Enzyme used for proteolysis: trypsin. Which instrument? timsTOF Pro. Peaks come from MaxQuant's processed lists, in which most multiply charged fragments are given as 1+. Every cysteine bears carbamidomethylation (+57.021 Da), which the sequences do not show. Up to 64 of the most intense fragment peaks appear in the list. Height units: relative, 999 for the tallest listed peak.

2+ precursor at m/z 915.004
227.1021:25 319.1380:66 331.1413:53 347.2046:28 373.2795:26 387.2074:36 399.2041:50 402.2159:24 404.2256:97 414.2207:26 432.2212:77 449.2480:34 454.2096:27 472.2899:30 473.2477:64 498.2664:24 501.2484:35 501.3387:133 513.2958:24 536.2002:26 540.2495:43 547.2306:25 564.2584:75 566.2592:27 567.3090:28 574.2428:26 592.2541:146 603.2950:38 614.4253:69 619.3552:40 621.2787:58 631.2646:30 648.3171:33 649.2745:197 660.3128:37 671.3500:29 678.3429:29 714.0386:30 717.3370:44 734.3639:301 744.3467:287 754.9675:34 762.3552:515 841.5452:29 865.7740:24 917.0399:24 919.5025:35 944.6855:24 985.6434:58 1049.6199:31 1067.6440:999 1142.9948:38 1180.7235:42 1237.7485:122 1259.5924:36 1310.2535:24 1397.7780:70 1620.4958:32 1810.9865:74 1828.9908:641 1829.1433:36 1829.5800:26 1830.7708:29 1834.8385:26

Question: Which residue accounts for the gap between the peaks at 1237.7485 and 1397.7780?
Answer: Gap of 160.0295 observed, consistent with residue mass 160.0306 for cysteine (C) with carbamidomethylation.

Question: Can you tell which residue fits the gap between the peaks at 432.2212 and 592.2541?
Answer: The peaks are 160.0329 apart, matching cysteine (C) with carbamidomethylation with residue mass 160.0306.

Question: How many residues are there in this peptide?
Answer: Residue count: 18.

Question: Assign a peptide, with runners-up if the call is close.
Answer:
* GGFGLCGIPENLIGALLK (0.99)

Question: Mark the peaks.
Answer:
internal PE: 227.1021
b4: 319.1380
internal GLC: 331.1413
y3: 373.2795
a5: 404.2256
b5: 432.2212
y5: 501.3387
a6: 564.2584
internal PENLI: 567.3090
b6-H2O: 574.2428
b6: 592.2541
y6: 614.4253
a7: 621.2787
b7-H2O: 631.2646
b7: 649.2745
a8: 734.3639
b8-H2O: 744.3467
b8: 762.3552
y8: 841.5452
y10-H2O: 1049.6199
y10: 1067.6440
y11: 1180.7235
y12: 1237.7485
y13: 1397.7780
prec: 1828.9908

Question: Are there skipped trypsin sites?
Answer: No.